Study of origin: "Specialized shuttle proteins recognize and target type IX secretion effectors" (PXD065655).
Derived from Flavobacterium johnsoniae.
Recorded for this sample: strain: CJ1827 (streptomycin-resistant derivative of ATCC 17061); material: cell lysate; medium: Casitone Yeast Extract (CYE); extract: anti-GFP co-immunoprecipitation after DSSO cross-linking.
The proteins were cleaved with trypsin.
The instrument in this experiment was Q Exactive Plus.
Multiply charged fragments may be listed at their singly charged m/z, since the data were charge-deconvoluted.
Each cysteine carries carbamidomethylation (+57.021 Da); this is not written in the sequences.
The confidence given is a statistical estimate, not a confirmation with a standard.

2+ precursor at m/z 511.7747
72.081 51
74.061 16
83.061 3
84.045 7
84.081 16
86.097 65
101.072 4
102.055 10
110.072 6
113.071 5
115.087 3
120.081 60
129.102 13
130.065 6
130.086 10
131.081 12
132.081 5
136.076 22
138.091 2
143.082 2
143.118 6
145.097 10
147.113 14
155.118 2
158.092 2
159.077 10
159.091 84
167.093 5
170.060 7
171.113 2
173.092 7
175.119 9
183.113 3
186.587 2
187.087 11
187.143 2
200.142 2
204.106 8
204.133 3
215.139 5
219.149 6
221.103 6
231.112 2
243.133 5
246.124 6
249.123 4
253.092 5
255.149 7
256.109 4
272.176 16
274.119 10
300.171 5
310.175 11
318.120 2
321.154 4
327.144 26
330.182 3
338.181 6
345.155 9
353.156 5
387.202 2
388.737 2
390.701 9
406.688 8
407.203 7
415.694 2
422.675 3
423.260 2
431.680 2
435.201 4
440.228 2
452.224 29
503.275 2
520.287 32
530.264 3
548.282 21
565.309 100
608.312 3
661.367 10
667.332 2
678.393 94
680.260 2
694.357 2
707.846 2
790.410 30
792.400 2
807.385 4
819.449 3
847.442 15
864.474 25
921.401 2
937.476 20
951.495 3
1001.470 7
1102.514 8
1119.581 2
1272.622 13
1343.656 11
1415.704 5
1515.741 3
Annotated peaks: y1 +R (175.119) | y2 +Y (338.181) | y3 +N (452.224) | y4 +L (565.309) | y5 +L (678.393) | y6 +W (864.474) | y7 +S (951.495) | b2 +AS (159.077) | b3 +W (345.155) | y1-NH3 (158.092) | y2-NH3 (321.154) | y3-NH3 (435.201) | y4-NH3 (548.282) | y5-NH3 (661.367) | y6-NH3 (847.442) | b3-H2O (327.144) | b4-H2O (440.228) | a2 (131.081) | int(SW-CO) (246.124) | int(SW-H2O) (256.109) | int(WL-CO) (272.176) | int(SW) (274.119) | int(WL) (300.171) | int(SWL) (387.202) | immonium L/I (86.097) | immonium Y (136.076) | immonium W (159.091)
Peptide matches:
  ASWLLNYR, probability 0.99
Molecular formula: C48H71N13O12 | Calculated monoisotopic mass: 1021.5345 Da | Share of listed intensity explained: 52% | Observed mass: 1021.535 Da | Residues whose order the peaks leave open: none